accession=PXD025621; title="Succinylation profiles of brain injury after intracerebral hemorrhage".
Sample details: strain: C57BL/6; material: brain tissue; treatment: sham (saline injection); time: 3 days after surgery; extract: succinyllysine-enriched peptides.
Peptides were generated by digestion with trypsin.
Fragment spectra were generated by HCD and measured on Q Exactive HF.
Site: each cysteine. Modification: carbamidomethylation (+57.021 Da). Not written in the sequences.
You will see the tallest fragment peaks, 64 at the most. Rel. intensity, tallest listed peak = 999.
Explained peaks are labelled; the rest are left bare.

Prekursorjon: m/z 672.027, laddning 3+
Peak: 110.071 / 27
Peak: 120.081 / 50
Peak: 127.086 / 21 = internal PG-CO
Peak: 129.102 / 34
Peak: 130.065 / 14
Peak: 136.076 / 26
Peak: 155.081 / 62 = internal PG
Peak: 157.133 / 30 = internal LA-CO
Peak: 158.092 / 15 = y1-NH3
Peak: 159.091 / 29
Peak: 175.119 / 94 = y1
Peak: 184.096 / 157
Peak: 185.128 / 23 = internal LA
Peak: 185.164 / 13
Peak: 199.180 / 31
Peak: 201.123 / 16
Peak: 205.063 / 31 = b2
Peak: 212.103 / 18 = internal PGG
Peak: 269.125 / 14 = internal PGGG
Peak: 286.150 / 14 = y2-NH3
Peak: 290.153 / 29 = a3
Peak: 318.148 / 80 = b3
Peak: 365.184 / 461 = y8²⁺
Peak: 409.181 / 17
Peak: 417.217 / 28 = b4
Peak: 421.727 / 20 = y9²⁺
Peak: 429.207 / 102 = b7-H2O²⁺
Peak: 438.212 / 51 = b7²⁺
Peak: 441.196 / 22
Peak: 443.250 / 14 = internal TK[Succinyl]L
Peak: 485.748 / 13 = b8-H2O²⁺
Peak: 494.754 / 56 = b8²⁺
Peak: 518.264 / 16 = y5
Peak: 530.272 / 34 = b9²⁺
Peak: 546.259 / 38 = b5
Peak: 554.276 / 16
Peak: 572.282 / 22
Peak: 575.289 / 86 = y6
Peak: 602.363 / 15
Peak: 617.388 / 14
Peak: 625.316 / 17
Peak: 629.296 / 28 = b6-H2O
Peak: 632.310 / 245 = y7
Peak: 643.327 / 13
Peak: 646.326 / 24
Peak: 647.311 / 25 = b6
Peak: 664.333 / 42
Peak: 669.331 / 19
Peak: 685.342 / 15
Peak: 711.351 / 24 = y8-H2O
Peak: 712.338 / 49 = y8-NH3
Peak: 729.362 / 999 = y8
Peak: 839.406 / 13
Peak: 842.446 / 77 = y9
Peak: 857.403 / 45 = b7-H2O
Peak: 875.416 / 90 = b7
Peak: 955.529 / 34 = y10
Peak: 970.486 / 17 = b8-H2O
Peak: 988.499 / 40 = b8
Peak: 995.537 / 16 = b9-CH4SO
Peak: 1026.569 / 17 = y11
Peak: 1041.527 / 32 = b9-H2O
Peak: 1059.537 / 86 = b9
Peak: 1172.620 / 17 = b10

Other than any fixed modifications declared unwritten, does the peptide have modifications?
Yes. Modification(s): oxidation on M1 and succinylation on K7.

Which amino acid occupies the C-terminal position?
Arginine (R).

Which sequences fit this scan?
M[Oxidation]GLVETK[Succinyl]LAIIPGGGGTQR
Confidence: high
Runners-up: none in contention

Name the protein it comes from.
Methylglutaconyl-CoA hydratase, mitochondrial (Auh, Q9JLZ3), residues 180 to 198.

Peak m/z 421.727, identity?
m/z 421.727 is due to y9²⁺, that is, the last 9 residues (IPGGGGTQR), charge 2+.